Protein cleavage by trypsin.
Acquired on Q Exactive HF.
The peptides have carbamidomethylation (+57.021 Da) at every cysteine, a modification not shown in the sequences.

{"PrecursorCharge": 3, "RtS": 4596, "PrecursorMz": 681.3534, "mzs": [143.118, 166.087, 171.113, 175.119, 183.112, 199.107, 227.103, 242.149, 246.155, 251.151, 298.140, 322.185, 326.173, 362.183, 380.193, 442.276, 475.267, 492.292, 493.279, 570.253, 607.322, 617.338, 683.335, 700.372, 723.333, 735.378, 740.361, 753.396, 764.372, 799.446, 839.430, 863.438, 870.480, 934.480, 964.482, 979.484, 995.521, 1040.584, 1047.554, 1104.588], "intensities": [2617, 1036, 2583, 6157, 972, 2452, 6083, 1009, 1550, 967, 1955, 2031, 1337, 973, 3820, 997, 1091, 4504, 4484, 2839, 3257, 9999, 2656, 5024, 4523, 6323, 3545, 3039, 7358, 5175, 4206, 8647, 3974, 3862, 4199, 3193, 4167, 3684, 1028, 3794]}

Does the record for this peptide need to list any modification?
No, nothing to report.

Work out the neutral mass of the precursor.
The expression (m/z − 1.00728) × 3 evaluates to 2041.038 Da.

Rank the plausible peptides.
ELHLPYPEVTQQDGIFR
Probability correct: 99%

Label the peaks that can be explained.
y1+ at 175.119 | y2+ at 322.185 | int(PEV) at 326.173 | b3-H2O+ at 362.183 | b3+ at 380.193 | b4-H2O+ at 475.267 | y4+ at 492.292 | b4+ at 493.279 | y5+ at 607.322 | y6+ at 735.378 | b6+ at 753.396 | y7+ at 863.438 | b16++ at 934.480 | y8+ at 964.482 | b8+ at 979.484
Another precursor seems to contribute: PEASANIGVVGLAVM(ox)GSNLAR/3 at m/z 681.36, with b2+ at 227.103 | y2+ at 246.155 | b3+ at 298.140 | b6+ at 570.253 | y6+ at 617.338 | b7+ at 683.335 | b8+ at 740.361 | y7+ at 764.372 | b9+ at 839.430 | b11+ at 995.521 | y11+ at 1104.588